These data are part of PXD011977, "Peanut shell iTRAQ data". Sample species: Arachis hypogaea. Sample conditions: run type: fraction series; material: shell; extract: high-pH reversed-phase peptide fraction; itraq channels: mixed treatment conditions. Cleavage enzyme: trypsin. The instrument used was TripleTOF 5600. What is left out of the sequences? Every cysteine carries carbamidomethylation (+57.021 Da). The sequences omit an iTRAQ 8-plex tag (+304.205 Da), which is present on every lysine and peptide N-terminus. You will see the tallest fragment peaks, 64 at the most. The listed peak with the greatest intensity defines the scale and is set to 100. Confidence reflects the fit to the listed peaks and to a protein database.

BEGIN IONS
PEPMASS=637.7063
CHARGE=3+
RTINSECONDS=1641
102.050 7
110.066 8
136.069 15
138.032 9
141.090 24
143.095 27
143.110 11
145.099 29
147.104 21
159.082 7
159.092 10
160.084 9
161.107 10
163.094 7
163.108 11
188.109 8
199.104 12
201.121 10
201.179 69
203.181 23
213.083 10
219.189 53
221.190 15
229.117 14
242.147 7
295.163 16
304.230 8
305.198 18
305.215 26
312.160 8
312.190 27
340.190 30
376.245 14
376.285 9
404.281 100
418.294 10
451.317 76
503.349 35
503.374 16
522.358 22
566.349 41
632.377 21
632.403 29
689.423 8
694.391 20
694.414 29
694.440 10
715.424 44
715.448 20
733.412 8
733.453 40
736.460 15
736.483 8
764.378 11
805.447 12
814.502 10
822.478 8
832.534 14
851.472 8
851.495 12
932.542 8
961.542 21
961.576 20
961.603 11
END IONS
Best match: VVETVEVDGLDK 99%
Mods: only the fixed ones
Elemental formula: C70[13C]14H143N19[15N]2O28
Monoisotopic mass: 1910.0822 Da
Explained intensity: 36%
Source protein: Uncharacterized protein (Ahy_A01g004696, A0A445EWU9)
Protein's organism: Arachis hypogaea
Order not fixed by the main ion series: V5-E6, G9-L10
Explained peaks:
451.317  y1
566.349  y2
736.460  y4
851.472  y5
404.281  b1
503.349  b2
632.403  b3
733.453  b4
961.542  b6
932.542  y6-H2O
715.424  b4-H2O
814.502  b5-H2O
376.285  a1
305.215  tag ion